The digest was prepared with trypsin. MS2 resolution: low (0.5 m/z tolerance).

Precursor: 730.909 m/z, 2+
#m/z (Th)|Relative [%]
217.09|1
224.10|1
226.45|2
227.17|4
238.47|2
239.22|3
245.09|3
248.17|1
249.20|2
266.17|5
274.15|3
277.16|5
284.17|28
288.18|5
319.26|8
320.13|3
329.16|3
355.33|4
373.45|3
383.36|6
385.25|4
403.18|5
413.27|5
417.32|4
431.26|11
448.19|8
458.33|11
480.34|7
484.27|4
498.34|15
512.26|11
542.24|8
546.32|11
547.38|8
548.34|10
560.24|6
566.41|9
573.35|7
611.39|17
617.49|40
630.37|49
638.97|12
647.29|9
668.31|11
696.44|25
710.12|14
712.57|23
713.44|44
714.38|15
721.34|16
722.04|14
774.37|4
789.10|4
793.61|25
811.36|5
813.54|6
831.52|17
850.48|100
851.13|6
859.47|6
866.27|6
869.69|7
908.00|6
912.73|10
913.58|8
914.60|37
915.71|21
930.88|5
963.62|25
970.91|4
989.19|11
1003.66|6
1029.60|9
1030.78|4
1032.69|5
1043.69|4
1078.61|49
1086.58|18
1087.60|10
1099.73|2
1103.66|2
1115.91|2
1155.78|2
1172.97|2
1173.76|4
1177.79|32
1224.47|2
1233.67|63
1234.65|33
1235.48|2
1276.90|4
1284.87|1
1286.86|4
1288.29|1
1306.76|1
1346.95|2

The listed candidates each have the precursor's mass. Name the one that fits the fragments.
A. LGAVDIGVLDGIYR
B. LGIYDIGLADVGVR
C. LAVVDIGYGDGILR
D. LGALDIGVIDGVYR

C, peptide LAVVDIGYGDGILR.

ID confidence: almost certain
Peaks accounted for:
- b3-H2O, 266.17
- b3, 284.17
- y2, 288.18
- a4, 355.33
- y4, 458.33
- b5-H2O, 480.34
- b5, 498.34
- y5, 573.35
- b6, 611.39
- y6, 630.37
- y12²⁺, 638.97
- b7, 668.31
- precursor-H2O²⁺, 722.04
- y7, 793.61
- b8-H2O, 813.54
- b8, 831.52
- y8, 850.48
- y9, 963.62
- b10, 1003.66
- y10, 1078.61
- b12-H2O, 1155.78
- b12, 1173.76
- y11, 1177.79
- b13, 1286.86